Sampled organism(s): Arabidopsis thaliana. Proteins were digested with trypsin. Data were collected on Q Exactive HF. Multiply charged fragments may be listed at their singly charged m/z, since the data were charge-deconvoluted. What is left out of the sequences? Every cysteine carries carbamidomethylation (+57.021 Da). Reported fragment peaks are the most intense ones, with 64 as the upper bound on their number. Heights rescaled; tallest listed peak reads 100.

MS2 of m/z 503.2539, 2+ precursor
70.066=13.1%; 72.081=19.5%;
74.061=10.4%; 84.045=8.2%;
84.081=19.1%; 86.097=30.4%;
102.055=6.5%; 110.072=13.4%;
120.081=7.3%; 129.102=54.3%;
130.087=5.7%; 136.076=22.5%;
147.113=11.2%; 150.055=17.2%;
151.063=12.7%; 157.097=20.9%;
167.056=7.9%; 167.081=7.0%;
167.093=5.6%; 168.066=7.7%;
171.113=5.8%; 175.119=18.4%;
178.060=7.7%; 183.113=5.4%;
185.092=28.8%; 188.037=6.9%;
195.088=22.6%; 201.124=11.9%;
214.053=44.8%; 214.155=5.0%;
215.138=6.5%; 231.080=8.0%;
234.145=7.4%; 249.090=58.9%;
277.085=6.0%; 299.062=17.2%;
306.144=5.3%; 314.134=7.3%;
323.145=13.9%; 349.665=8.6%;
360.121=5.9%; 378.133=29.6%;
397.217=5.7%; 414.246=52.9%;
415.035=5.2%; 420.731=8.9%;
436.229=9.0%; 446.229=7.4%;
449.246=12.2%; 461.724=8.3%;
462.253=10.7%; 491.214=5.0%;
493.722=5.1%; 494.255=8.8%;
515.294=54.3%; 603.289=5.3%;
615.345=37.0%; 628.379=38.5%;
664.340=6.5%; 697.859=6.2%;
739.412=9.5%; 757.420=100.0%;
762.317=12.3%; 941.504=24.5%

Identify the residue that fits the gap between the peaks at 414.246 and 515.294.
The spacing of 101.048 matches threonine (T), whose residue mass is 101.048.

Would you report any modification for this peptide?
Yes (oxidation on M2).

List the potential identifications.
TM[Oxidation]ELTPAAR
Confidence: 99%

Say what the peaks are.
imm. P 70.066
a1 74.061
imm. E-18 84.045
imm. L/I 86.097
imm. E 102.055
y1 175.119
b2-64 185.092
int. LT 215.138
b2-18 231.080
b2 249.090
int. M[Oxidation]E 277.085
b3-64 314.134
b3-18 360.121
b3 378.133
y4-17 397.217
y4 414.246
b4 491.214
parent-18^2 494.255
y5 515.294
y6 628.379
y7-18 739.412
y7 757.420

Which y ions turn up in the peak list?
y1, y4, y5, y6 and y7.